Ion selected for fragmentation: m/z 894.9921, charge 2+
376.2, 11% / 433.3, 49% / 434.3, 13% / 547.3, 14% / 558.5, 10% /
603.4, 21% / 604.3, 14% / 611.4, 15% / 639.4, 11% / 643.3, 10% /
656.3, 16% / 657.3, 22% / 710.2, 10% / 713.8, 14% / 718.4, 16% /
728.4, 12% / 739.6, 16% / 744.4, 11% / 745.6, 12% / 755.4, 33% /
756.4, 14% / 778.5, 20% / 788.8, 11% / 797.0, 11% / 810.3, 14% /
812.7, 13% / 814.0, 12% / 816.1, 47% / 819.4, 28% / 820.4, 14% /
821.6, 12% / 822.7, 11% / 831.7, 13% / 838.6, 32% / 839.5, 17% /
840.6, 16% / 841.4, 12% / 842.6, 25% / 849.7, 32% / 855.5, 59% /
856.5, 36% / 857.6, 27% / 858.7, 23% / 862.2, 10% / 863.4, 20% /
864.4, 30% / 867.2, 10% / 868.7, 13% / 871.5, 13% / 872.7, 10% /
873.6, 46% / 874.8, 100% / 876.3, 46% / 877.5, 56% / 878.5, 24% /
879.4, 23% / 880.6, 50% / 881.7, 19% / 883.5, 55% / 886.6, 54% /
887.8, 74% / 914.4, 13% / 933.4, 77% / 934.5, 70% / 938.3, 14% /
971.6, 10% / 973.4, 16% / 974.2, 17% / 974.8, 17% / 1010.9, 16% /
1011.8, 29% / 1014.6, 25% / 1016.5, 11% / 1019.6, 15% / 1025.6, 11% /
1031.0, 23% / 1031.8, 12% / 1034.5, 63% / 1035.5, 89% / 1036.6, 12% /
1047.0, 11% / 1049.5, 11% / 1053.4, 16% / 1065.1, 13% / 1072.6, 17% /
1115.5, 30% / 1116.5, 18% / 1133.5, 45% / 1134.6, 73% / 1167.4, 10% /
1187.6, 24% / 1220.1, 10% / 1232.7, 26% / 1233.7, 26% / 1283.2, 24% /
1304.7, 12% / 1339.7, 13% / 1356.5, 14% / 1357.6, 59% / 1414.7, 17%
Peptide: LGEWAVVTGGTDGIGK[TMT6plex] (prob. 99%)
Molecular formula: C77[13C]4H130N19[15N]O25
Bond coverage: 12 of 15
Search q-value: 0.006
Precursor neutral mass: 1787.970 Da
Peak labels: y(1) 376.2 | y(2) 433.3 | y(4) 603.4 | y(5) 718.4 | y(6) 819.4 | y(7) 876.3 | y(8) 933.4 | y(9) 1034.5 | y(10) 1133.5 | y(11) 1232.7 | y(13)(2+) 745.6 | y(15)(2+) 838.6 | b(6) 656.3 | b(7) 755.4 | b(11)-H2O 1053.4 | y(2) M+1 434.3 | b(7) M+1 756.4 | y(6) M+1 820.4

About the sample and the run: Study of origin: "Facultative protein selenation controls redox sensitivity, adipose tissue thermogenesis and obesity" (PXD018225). Sample organism: Mus musculus. Enzymatic digestion was performed using trypsin. For these measurements the instrument was LTQ Orbitrap Velos and fragmentation was done by CID. Fragments were measured at unit resolution, so match them within 0.5 m/z.